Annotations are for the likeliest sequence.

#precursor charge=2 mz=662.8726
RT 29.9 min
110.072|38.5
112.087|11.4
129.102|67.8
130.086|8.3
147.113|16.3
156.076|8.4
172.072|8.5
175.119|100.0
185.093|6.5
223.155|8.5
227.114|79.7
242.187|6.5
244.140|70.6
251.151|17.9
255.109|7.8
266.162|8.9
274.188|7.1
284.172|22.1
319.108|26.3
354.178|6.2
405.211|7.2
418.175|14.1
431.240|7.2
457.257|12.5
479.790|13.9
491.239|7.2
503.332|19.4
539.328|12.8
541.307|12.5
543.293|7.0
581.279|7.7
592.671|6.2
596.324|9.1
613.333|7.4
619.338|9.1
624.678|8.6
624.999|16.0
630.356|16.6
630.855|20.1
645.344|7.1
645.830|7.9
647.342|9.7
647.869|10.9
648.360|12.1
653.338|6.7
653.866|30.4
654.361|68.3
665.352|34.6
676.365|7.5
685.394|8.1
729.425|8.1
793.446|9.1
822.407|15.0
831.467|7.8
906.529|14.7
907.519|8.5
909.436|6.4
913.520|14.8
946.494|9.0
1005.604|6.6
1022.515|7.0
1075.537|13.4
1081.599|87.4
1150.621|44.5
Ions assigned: 175.119 -> y1 | 503.332 -> y4 | 729.425 -> y6 | 913.520 -> y8 | 457.257 -> y8^2 | 1081.599 -> y10 | 541.307 -> y10^2 | 244.140 -> b2 | 596.324 -> b6 | 822.407 -> b8 | 909.436 -> b9 | 1022.515 -> b10 | 1150.621 -> b11 | 227.114 -> b2-NH3 | 653.866 -> p-H2O^2 | 654.361 -> p-NH3^2 | 185.093 -> int(PS) | 242.187 -> int(IK) | 112.087 -> imm R-NH3
Proposed peptides: {"SRPAPSPESIKR": 0.99}
Mods: none
Chemical formula: C56H97N19O18
Calculated monoisotopic mass: 1323.7259 Da
Error: +3.6 ppm
Matched intensity: 51%
Neutral mass: 1323.731 Da
Order taken from the database: S1-R2, P3-A4, P5-S6, P7-E8

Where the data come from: Organisms in this study: Homo sapiens and Mus musculus. The protease here was trypsin. Acquired on Q Exactive.